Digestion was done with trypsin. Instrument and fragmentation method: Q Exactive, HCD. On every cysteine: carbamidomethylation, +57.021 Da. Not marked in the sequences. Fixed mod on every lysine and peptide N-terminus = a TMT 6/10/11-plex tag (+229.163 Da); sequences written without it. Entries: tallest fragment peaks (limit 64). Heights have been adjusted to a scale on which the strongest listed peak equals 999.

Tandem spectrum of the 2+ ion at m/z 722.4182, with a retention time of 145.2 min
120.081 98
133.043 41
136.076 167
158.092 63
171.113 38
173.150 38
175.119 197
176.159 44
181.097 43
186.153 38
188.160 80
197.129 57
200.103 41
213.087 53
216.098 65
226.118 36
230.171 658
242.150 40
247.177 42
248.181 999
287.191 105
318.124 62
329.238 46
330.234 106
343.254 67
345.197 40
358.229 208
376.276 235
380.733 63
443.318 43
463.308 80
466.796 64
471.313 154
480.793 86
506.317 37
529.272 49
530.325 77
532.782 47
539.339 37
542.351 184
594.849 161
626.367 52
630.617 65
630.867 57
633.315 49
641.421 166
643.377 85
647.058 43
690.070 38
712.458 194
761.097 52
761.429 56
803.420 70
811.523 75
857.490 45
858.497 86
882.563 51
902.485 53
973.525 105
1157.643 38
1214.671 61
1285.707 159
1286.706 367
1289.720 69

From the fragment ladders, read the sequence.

The neutral mass of the precursor (m/z 722.4182, 2+) is 1442.822 Da.

The y ladder begins at 19.018 (water plus a proton) and is read from the C-terminus:
y1 175.119: +156.101 = R
y(n) 633.315: +458.196 = a gap that this step does not resolve
y(n) 803.420: +170.105 = a gap that fits A + V, or G + L/I (order open)
y(n) 902.485: +99.065 = V
y(n) 973.525: +71.040 = A
y(n) 1157.643: +184.118 = a gap that fits A + L/I (order open)
Step from the last y ion to MH+: 286.19 = G with the terminal +229.16

b ions, from the N-terminus, starting at a proton (1.007):
b1 287.191: +286.184 = G with the terminal +229.16
b2 358.229: +71.038 = A
b3 471.313: +113.084 = L/I
b4 542.351: +71.038 = A
b5 641.421: +99.070 = V
b6 712.458: +71.037 = A
b7 811.523: +99.065 = V
b8 882.563: +71.040 = A

Given the precursor mass, the b ion at 882.563 and the y ion at 175.119 break bonds that are 387.15 apart: a gap that this step does not resolve

Putting the steps together: GALAVAVA[gap 387.15]R. This is not a full sequence. Read L as L or I.

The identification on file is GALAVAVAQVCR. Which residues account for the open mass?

QVC[+57.0215] accounts for the 387.15 gap (calc. 387.158).
Its calculated mass is 1442.823 Da, and the precursor gives 1442.822.

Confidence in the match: 0.99
Fragment annotation:
  133.043 imm C(cam)
  158.092 y1-NH3
  175.119 y1
  230.171 cleaved tag
  242.150 AVA internal
  287.191 b1
  318.124 y2-NH3
  330.234 a2
  358.229 b2
  443.318 a3
  471.313 b3
  542.351 b4
  633.315 y5
  641.421 b5
  712.458 b6
  803.420 y7
  811.523 b7
  882.563 b8
  902.485 y8
  973.525 y9
  1157.643 y11